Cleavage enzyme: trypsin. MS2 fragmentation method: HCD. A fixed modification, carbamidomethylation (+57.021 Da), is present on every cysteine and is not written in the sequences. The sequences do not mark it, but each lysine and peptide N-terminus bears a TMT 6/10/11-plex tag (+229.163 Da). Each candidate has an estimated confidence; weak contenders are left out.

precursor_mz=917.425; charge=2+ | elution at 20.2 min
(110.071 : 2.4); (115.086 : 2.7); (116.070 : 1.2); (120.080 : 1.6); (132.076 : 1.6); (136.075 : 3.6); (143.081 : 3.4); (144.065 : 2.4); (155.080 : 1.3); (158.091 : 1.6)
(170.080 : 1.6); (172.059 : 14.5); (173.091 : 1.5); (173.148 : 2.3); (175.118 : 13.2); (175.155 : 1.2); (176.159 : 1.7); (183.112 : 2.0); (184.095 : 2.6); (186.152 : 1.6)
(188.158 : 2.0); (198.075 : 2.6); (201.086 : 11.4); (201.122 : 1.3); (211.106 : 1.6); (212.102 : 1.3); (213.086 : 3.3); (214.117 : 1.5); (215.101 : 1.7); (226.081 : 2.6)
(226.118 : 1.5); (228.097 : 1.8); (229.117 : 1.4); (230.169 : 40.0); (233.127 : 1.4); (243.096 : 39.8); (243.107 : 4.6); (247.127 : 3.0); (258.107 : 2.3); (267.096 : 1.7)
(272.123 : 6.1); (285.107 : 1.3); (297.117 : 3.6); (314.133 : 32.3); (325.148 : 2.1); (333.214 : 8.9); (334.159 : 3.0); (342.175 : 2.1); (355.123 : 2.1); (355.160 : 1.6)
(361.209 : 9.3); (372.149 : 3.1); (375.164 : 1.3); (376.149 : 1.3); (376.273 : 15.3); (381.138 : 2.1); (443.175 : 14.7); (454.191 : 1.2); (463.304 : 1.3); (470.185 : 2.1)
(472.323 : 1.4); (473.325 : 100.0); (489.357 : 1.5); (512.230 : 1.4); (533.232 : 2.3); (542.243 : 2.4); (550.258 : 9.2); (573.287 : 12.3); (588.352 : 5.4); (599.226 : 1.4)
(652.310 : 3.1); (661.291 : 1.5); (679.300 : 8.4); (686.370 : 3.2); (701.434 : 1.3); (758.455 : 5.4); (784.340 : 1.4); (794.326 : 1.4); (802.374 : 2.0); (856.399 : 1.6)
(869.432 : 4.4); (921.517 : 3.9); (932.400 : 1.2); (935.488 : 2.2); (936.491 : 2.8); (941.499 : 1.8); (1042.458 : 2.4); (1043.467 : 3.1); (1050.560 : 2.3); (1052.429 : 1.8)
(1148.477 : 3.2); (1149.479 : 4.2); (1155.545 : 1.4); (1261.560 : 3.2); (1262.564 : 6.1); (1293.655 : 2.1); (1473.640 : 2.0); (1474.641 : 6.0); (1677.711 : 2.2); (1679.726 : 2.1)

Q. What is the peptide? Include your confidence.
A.
1. MPDLPGAEDEPYDR, 0.99

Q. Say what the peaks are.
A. 230.169: whole tag, 175.118: y1, 573.287: b3, 361.209: b1, 550.258: y4, 333.214: a1, 679.300: y5, 1149.479: y10 isotope, 136.075: immonium Y, 686.370: b4, 1261.560: y11, 1148.477: y10, 533.232: y4-NH3, 1473.640: y13, 158.091: y1-NH3, 661.291: y5-H2O, 1155.545: b9, 794.326: y6

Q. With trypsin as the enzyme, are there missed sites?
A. None present.

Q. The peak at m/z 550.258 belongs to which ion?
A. m/z 550.258 is identified as y4, representing the last 4 residues (PYDR), charge 1+.